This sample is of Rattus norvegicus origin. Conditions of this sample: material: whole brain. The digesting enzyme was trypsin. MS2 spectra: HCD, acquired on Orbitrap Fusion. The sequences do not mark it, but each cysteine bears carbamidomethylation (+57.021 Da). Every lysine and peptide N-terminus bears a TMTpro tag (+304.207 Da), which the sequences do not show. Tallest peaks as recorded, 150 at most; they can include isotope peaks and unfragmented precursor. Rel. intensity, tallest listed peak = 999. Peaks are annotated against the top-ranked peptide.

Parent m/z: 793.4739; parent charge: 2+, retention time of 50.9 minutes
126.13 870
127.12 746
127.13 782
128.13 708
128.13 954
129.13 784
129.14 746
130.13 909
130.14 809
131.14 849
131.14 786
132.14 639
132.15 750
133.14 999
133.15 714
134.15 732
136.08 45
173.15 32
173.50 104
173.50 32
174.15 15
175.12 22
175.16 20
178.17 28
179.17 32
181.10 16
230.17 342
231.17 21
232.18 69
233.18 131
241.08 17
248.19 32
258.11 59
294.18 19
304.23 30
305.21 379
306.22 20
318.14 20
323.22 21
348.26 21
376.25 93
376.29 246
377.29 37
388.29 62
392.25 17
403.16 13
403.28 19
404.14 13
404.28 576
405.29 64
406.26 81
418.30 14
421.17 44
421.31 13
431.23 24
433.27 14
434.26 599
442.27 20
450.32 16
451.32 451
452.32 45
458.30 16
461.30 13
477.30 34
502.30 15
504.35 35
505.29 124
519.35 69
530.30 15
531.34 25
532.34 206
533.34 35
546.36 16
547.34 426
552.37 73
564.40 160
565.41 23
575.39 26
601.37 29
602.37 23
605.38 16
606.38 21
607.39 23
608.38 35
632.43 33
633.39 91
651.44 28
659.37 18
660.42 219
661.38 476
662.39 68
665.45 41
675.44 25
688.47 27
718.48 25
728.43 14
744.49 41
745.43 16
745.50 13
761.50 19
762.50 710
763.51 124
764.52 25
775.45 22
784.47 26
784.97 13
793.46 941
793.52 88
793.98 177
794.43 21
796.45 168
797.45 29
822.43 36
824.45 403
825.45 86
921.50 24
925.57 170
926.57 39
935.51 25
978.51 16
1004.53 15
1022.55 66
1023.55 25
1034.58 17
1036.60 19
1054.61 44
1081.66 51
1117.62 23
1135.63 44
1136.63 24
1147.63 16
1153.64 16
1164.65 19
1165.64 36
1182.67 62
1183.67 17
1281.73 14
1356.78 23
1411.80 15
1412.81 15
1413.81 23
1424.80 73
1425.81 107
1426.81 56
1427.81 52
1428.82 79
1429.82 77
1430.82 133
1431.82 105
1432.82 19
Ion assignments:
y1 +K	451.32
y2 +L	564.40
y3 +T	665.45
y4 +P	762.50
y5 +Y	925.57
y6 +E	1054.61
y7 +Q	1182.67
b1 +V	404.28
b2 +Q	532.34
b3 +E	661.38
b4 +Y	824.45
b5 +P	921.50
b6 +T	1022.55
b7 +L	1135.63
y4-H2O	744.49
y6-H2O	1036.60
y7-H2O	1164.65
y7-NH3	1165.64
b6-H2O	1004.53
b7-H2O	1117.62
a1	376.29
a2	504.35
a3	633.39
a4	796.45
prec-H2O²⁺	784.47
internal QE	258.11
internal QEY-H2O	403.16
internal QEY	421.17
immonium Y	136.08
cleaved tag	305.21
tag reporter	126.13
tag reporter	127.12
tag reporter	127.13
tag reporter	128.13
tag reporter	128.13
tag reporter	129.13
tag reporter	129.14
tag reporter	130.13
tag reporter	130.14
tag reporter	131.14
tag reporter	131.14
tag reporter	132.14
tag reporter	132.15
tag reporter	133.14
tag reporter	133.15
tag reporter	134.15
cleaved tag isotope	306.22
a1 isotope	377.29
b1 isotope	405.29
y1 isotope	452.32
b2 isotope	533.34
y2 isotope	565.41
b3 isotope	662.39
y4-H2O isotope	745.50
y4 isotope	763.51
prec-H2O²⁺ isotope	784.97
a4 isotope	797.45
b4 isotope	825.45
y5 isotope	926.57
b6 isotope	1023.55
b7 isotope	1136.63
y7 isotope	1183.67
Possible identities:
  VQEYPTLK [0.99]
PTMs: only the fixed ones
Molecular formula: C61[13C]14H122N12[15N]4O20
Precursor error: -2.5 ppm
Intensity explained: 76%
Bond coverage: 7 of 7
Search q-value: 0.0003
From protein: E3 ubiquitin-protein transferase MAEA (Maea, Q5RKJ1)
Position in protein: 16-23
Protein's organism: Rattus norvegicus
Precursor neutral mass: 1584.933 Da